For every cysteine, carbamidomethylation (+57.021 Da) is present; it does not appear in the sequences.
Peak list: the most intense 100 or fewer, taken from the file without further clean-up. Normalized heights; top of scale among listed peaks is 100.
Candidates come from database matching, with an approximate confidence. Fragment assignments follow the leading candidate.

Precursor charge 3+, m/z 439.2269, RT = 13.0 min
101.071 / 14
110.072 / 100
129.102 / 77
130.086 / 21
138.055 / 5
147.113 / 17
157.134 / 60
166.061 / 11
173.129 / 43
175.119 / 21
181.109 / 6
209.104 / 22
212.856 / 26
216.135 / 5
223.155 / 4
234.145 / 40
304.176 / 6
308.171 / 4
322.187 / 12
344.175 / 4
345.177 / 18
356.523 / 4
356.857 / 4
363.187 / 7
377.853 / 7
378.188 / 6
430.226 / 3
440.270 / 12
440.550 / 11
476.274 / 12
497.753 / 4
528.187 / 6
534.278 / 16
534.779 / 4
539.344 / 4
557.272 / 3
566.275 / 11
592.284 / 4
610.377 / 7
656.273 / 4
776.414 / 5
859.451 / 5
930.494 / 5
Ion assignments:
147.113: y1
234.145: y2
363.187: y3
476.274: y4
776.414: y7
566.275: y10++
377.853: y10+++
322.187: b3
129.102: y1-H2O
130.086: y1-NH3
216.135: y2-H2O
345.177: y3-H2O
859.451: y8-CH4SO
930.494: y9-CH4SO
534.278: y10-CH4SO++
557.272: y10-H2O++
304.176: b3-H2O
157.134: a2
181.109: int HA-CO
209.104: int HA
110.072: H immonium
378.188: y10+++ iso1
534.779: y10-CH4SO++ iso1
Top hit: AIHAM(+15.99)GDKIESK
Match confidence: 0.99
Competing matches: none found
Calculated mass: 1314.6602 Da | Precursor error: -1.0 ppm | Protein match: Propionyl-CoA carboxylase alpha chain, mitochondrial (DPMN_138067, A0A9D4JEA1) | Residues: 141-152 | Organism: Dreissena polymorpha | Order not shown by the fragments: A1-I2, A4-M5, G6-K8

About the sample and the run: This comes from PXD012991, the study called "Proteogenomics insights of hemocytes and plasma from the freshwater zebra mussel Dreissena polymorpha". Sample: Dreissena polymorpha. The protease used was trypsin. Measurements were performed with Q Exactive as the instrument.